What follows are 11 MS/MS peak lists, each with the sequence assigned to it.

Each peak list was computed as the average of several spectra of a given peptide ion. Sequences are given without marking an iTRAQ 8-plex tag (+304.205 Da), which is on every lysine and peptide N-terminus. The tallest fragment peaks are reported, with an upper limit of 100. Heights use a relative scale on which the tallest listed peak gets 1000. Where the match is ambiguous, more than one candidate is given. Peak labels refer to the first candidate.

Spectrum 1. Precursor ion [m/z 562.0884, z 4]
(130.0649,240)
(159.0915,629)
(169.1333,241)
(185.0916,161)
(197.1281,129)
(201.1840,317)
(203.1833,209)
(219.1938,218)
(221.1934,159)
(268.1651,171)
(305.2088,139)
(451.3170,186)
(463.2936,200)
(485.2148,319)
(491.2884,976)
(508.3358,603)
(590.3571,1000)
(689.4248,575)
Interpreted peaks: 451.3170 (y1), 508.3358 (y2), 491.2884 (b1), 590.3571 (b2), 689.4248 (b3), 463.2936 (a1), 169.1333 (internal PV-CO), 185.0916 (internal PS), 197.1281 (internal PV), 268.1651 (internal PVA), 485.2148 (internal PSWN), 159.0915 (imm(W)), 305.2088 (whole tag)
Putative peptide: WVVLPSWNPVAAIGK
Assignment confidence: probable, 90%
Not ruled out: none
Modified residues: only the fixed ones
Cleavages seen: 5 of 14

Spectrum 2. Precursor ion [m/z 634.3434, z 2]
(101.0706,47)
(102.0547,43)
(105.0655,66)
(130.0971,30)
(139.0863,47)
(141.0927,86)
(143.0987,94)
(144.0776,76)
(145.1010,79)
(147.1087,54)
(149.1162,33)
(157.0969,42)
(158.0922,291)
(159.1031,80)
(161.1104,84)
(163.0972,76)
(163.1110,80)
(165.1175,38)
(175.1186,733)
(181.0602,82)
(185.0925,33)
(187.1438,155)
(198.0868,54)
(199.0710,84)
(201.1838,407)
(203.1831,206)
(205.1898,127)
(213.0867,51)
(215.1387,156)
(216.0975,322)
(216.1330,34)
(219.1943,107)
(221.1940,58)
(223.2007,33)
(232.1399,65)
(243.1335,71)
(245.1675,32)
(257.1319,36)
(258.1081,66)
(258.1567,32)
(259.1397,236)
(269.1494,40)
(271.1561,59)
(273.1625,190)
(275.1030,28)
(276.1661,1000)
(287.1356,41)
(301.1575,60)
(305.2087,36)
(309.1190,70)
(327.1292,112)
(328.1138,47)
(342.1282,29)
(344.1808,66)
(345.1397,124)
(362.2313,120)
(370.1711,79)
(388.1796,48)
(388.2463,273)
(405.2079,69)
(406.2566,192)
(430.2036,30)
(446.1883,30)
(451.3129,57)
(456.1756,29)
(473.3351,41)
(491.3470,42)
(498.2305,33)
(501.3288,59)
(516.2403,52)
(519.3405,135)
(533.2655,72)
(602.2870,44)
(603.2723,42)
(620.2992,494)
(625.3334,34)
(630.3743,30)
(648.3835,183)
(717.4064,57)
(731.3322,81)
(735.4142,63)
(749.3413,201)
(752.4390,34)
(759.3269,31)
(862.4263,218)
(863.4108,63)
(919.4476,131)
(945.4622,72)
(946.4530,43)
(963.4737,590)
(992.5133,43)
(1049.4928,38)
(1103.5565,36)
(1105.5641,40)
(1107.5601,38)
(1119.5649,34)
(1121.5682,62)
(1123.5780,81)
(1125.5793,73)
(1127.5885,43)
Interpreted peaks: 175.1186 (y1), 276.1661 (y2), 405.2079 (y3), 533.2655 (y4), 620.2992 (y5), 749.3413 (y6), 862.4263 (y7), 406.2566 (b1), 519.3405 (b2), 648.3835 (b3), 735.4142 (b4), 992.5133 (b6), 158.0922 (y1-NH3), 258.1567 (y2-H2O), 259.1397 (y2-NH3), 388.1796 (y3-NH3), 516.2403 (y4-NH3), 602.2870 (y5-H2O), 603.2723 (y5-NH3), 731.3322 (y6-H2O), 501.3288 (b2-H2O), 630.3743 (b3-H2O), 717.4064 (b4-H2O), 491.3470 (a2), 625.3334 (parent-H2O(2+)), 198.0868 (internal SQ-H2O), 215.1387 (internal LE-CO), 216.0975 (internal SQ), 243.1335 (internal LE), 258.1081 (internal QE), 327.1292 (internal ESQ-H2O), 345.1397 (internal ESQ), 446.1883 (internal SQET), 101.0706 (imm(Q)), 102.0547 (imm(E)), 305.2087 (whole tag)
Putative peptide: TLESQETR
Assignment confidence: secure, 99%
Not ruled out: none
Modified residues: only the fixed ones
Cleavages seen: 7 of 7

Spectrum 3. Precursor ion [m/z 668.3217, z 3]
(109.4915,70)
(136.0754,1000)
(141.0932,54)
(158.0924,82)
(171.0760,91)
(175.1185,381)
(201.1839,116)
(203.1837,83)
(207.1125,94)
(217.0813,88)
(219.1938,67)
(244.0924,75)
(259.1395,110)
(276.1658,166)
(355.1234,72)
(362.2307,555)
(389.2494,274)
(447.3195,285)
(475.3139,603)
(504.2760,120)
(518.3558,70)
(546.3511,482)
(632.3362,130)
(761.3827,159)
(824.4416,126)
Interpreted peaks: 175.1185 (y1), 276.1658 (y2), 389.2494 (y3), 504.2760 (y4), 632.3362 (y5), 761.3827 (y6), 362.2307 (b1), 475.3139 (b2), 546.3511 (b3), 824.4416 (b5), 158.0924 (y1-NH3), 259.1395 (y2-NH3), 447.3195 (a2), 518.3558 (a3), 217.0813 (internal DT), 244.0924 (internal QD), 136.0754 (imm(Y))
Putative peptide: GLAYDTSDDQ(deam)QDITR
Assignment confidence: probable, 90%
Not ruled out: GLAYDTSDDQQ(deam)DITR - outside chance, 5%
The fragments leave the site open.
Modified residues: deamidation on Q10
Cleavages seen: 10 of 14

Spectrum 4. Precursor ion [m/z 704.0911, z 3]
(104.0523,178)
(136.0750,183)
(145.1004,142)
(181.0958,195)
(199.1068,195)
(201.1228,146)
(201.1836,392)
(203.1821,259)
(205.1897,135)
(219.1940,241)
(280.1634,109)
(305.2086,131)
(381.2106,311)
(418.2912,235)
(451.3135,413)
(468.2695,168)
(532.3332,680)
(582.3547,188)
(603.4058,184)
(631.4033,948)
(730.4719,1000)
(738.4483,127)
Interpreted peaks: 451.3135 (y1), 582.3547 (y2), 738.4483 (y4), 418.2912 (b1), 532.3332 (b2), 631.4033 (b3), 730.4719 (b4), 603.4058 (a3), 181.0958 (internal PT-H2O), 199.1068 (internal PT), 201.1228 (internal TV), 104.0523 (imm(M)), 305.2086 (whole tag)
Putative peptide: LNVVPTVTMLGVMK
Assignment confidence: secure, 99%
Not ruled out: none
Modified residues: only the fixed ones
Cleavages seen: 7 of 13

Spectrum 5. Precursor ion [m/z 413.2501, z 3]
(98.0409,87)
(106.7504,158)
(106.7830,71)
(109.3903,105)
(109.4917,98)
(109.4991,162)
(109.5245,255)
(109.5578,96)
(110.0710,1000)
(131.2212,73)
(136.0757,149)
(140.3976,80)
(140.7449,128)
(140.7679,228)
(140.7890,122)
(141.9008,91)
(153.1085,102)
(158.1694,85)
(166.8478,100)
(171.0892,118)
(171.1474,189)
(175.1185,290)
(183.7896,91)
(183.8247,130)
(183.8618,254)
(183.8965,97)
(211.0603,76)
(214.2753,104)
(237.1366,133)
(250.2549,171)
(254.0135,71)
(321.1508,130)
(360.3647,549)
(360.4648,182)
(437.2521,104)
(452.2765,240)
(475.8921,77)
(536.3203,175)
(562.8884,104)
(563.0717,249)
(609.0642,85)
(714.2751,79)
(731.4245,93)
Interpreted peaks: 175.1185 (y1), 437.2521 (y3), 536.3203 (y4), 452.2765 (b1), 321.1508 (y2-NH3), 110.0710 (imm(H)), 136.0757 (imm(Y))
Putative peptide: FLHVVYR
Assignment confidence: secure, 99%
Not ruled out: none
Modified residues: only the fixed ones
Cleavages seen: 4 of 6

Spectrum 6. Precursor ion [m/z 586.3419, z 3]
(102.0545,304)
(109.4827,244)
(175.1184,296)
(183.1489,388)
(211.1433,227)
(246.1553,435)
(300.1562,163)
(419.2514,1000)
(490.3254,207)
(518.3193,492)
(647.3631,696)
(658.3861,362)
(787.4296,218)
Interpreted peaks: 175.1184 (y1), 246.1553 (y2), 658.3861 (y6), 787.4296 (y7), 419.2514 (b1), 518.3193 (b2), 647.3631 (b3), 490.3254 (a2), 183.1489 (internal PL-CO), 211.1433 (internal PL), 300.1562 (internal LEG), 102.0545 (imm(E))
Putative peptide: NVEPLLEGLLEAR
Assignment confidence: secure, 99%
Not ruled out: none
Modified residues: only the fixed ones
Cleavages seen: 7 of 12

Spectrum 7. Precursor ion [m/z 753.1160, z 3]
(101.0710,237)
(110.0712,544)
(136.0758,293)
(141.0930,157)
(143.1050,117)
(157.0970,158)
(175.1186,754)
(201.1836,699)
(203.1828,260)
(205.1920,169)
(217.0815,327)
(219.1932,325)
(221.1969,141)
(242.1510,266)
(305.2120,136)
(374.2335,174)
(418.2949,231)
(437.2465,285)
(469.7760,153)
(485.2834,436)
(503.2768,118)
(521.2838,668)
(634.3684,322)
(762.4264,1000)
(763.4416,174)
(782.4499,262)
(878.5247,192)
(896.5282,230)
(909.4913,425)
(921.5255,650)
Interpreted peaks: 175.1186 (y1), 485.2834 (y4), 469.7760 (y8(2+)), 521.2838 (b2), 634.3684 (b3), 762.4264 (b4), 909.4913 (b5), 921.5255 (y8-NH3), 503.2768 (b2-H2O), 878.5247 (b13-NH3(2+)), 242.1510 (internal LQ), 101.0710 (imm(Q)), 305.2120 (whole tag), 763.4416 (b4 13C)
Putative peptide: SELQFLALLPSLRPNVR
Assignment confidence: probable, 90%
Not ruled out: none
Modified residues: only the fixed ones
Cleavages seen: 7 of 16

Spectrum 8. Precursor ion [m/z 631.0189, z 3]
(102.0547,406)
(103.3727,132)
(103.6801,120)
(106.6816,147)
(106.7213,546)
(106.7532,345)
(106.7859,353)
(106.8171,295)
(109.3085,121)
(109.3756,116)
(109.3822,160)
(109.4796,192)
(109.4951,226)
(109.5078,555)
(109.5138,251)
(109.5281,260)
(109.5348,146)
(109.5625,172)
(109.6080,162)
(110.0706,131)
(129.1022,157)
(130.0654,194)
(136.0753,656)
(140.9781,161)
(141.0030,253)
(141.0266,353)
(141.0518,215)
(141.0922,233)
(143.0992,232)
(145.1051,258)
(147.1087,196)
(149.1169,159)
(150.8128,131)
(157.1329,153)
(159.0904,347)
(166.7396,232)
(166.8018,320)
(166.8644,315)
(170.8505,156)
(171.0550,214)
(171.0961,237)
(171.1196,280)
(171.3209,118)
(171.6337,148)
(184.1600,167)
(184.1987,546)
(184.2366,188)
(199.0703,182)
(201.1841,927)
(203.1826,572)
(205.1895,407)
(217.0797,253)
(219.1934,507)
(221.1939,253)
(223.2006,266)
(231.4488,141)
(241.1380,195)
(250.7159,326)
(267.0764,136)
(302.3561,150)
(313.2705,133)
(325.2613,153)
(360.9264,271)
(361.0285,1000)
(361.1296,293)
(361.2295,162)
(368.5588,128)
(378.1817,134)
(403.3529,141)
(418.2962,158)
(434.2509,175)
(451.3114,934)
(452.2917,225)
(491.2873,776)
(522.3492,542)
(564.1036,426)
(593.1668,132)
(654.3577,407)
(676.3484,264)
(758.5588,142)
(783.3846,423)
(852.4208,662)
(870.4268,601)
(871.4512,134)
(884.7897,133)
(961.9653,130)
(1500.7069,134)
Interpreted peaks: 451.3114 (y1), 522.3492 (y2), 491.2873 (b1), 654.3577 (b2), 783.3846 (b3), 870.4268 (b4), 852.4208 (b4-H2O), 102.0547 (imm(E)), 136.0753 (imm(Y)), 159.0904 (imm(W))
Putative peptide: WYESVASQ(deam)LAK
Assignment confidence: secure, 99%
Not ruled out: none
Modified residues: deamidation on Q8
Cleavages seen: 6 of 10

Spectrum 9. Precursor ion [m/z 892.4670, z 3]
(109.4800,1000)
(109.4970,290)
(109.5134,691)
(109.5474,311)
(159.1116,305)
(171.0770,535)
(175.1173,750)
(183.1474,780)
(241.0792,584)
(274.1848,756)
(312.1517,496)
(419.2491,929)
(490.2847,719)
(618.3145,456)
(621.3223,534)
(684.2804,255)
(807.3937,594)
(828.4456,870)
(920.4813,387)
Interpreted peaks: 175.1173 (y1), 274.1848 (y2), 618.3145 (y6), 828.4456 (y8), 419.2491 (b1), 490.2847 (b2), 621.3223 (b3), 807.3937 (b5), 920.4813 (b6)
Putative peptide: NAMEGLLESVEEQIPIGSAEVR
Assignment confidence: probable, 90%
Not ruled out: none
Modified residues: only the fixed ones
Cleavages seen: 9 of 21

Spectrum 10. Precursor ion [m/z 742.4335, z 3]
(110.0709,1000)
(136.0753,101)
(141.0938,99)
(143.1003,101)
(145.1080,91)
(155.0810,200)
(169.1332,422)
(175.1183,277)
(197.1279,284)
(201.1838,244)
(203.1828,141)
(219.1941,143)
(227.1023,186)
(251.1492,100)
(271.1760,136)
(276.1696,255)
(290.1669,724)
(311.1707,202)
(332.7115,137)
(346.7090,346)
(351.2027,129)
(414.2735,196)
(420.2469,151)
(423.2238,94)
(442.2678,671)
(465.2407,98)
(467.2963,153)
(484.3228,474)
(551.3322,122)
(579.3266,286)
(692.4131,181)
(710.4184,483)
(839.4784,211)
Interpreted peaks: 175.1183 (y1), 484.3228 (y4), 710.4184 (y6), 442.2678 (b1), 579.3266 (b2), 290.1669 (b2(2+)), 692.4131 (b3), 346.7090 (b3(2+)), 839.4784 (b4), 420.2469 (b4(2+)), 271.1760 (y2-NH3), 467.2963 (y4-NH3), 414.2735 (a1), 551.3322 (a2), 155.0810 (internal PG), 169.1332 (internal VP-CO), 197.1279 (internal VP), 227.1023 (internal PE), 251.1492 (internal HL), 311.1707 (internal PVN), 351.2027 (internal VPGP), 423.2238 (internal PEPV), 465.2407 (internal PGPVN), 110.0709 (imm(H))
Putative peptide: HHLFVPGPVNIPEPVIR
Assignment confidence: probable, 90%
Not ruled out: none
Modified residues: only the fixed ones
Cleavages seen: 7 of 16

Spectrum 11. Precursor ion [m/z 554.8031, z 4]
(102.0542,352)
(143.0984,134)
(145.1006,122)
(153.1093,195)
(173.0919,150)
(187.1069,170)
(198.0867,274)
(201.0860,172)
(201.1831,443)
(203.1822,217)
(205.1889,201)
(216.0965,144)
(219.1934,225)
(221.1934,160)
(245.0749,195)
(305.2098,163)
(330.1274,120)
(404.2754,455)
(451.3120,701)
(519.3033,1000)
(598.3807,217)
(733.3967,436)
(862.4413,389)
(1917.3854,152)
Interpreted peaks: 451.3120 (y1), 598.3807 (y2), 404.2754 (b1), 519.3033 (b2), 733.3967 (b4), 862.4413 (b5), 173.0919 (internal AE-CO), 198.0867 (internal NT-H2O), 201.0860 (internal AE), 216.0965 (internal NT), 245.0749 (internal DE), 330.1274 (internal DVD), 102.0542 (imm(E)), 305.2098 (whole tag)
Putative peptide: VDVDELNTVAEEFK
Assignment confidence: probable, 90%
Not ruled out: none
Modified residues: only the fixed ones
Cleavages seen: 6 of 13

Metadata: The sample comes from Arabidopsis thaliana. The fragments were produced by HCD.